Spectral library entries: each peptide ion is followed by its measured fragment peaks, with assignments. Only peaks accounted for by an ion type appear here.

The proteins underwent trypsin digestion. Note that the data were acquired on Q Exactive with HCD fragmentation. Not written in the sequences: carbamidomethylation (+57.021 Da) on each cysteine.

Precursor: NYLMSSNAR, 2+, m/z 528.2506
158.092	4	y1-NH3
175.118	14	y1
249.159	7	YL-CO internal
250.117	100	a2
261.085	6	b2-NH3
277.154	3	YL internal
278.112	27	b2
373.187	5	b3-H2O
374.169	6	b3-NH3
391.196	27	b3
447.230	9	y4
517.233	3	y5-NH3
519.238	3	parent-H2O(2+)
534.260	47	y5
665.300	87	y6
761.365	4	y7-NH3
778.384	78	y7
Confidence in the match: secure, 99%

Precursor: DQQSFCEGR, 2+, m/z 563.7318
158.092	6	y1-NH3
175.118	37	y1
216.095	7	a2
226.080	10	b2-H2O
227.065	28	b2-NH3
232.140	45	y2
244.092	75	b2
343.170	8	y3-H2O
361.181	26	y3
372.148	8	b3
433.186	7	y7-H2O(2+)
503.203	6	y4-H2O
521.213	54	y4
668.277	49	y5
755.311	100	y6
865.358	8	y7-H2O
866.350	34	y7-NH3
883.369	88	y7
Confidence in the match: secure, 99%